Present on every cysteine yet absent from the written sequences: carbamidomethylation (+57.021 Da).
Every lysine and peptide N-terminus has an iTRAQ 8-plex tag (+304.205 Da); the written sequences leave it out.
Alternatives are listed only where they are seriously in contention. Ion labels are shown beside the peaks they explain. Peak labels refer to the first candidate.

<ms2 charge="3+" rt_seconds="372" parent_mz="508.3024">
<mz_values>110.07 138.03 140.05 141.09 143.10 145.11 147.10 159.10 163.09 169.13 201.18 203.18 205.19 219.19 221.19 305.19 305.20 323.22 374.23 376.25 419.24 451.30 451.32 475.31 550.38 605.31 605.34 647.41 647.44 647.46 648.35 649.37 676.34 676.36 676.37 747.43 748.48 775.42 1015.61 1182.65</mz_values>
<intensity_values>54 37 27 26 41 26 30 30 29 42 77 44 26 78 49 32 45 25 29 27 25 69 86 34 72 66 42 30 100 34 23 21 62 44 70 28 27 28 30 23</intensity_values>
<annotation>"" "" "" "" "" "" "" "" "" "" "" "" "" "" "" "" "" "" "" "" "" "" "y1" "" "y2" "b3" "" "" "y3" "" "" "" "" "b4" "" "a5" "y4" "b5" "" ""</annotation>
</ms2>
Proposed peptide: NEGAVTPVK
Confidence: very high
Formula: C53[13C]14H115N17[15N]2O20
Error: -8.0 ppm
Matched intensity: 27%
Bond coverage: 6 of 8
Observed mass: 1521.885 Da
Order taken from the database: N1-G3

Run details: The material is from Arachis hypogaea. Recorded for this sample: run type: fraction series; material: shell; extract: high-pH reversed-phase peptide fraction; itraq channels: mixed treatment conditions. Cleavage enzyme: trypsin. MS instrument: TripleTOF 5600.